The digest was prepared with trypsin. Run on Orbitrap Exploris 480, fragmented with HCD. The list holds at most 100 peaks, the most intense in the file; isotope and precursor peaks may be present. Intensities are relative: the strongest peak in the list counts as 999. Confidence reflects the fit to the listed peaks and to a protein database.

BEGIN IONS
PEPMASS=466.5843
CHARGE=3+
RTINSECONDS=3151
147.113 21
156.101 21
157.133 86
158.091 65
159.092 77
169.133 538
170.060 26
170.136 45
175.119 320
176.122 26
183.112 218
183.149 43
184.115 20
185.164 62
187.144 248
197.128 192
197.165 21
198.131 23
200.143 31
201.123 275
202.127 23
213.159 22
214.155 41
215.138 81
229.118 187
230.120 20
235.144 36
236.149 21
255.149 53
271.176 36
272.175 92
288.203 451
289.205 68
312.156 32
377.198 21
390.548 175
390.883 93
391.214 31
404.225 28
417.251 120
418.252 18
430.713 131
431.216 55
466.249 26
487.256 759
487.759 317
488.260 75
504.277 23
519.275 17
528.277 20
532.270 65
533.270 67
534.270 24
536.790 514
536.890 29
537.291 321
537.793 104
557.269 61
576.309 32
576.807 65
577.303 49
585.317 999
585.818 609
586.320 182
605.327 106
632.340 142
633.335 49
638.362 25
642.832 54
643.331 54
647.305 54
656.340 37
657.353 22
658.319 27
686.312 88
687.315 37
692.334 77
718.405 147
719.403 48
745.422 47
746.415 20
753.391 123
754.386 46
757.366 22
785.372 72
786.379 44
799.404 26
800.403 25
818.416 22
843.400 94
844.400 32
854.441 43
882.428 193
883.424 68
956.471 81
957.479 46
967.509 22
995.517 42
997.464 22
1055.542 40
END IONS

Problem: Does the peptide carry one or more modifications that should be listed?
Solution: No, none to report.

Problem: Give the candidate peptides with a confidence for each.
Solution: LDPVIGRDDEIR
Reliability: 0.99

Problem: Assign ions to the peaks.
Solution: 158.091: y1-NH3, 169.133: internal PV-CO, 170.136: internal PV-CO M+1, 175.119: y1, 176.122: y1 M+1, 185.164: internal VI-CO, 197.128: internal PV, 198.131: internal PV M+1, 201.123: a2, 202.127: a2 M+1, 213.159: internal VI, 229.118: b2, 230.120: b2 M+1, 271.176: y2-NH3, 288.203: y2, 289.205: y2 M+1, 312.156: internal DPV, 390.548: y10^3, 390.883: y10^3 M+1, 391.214: y10^3 M+2, 430.713: y7^2, 431.216: y7^2 M+1, 487.256: y8^2, 487.759: y8^2 M+1, 488.260: y8^2 M+2, 528.277: y9-NH3^2, 532.270: y4, 536.790: y9^2, 537.291: y9^2 M+1, 537.793: y9^2 M+2, 576.309: y10-H2O^2, 576.807: y10-NH3^2, 577.303: y10-NH3^2 M+1, 585.317: y10^2, 585.818: y10^2 M+1, 586.320: y10^2 M+2, 638.362: internal PVIGRD, 642.832: y11^2, 643.331: y11^2 M+1, 647.305: y5, 843.400: y7-NH3, 844.400: y7-NH3 M+1, 956.471: y8-NH3, 957.479: y8-NH3 M+1, 1055.542: y9-NH3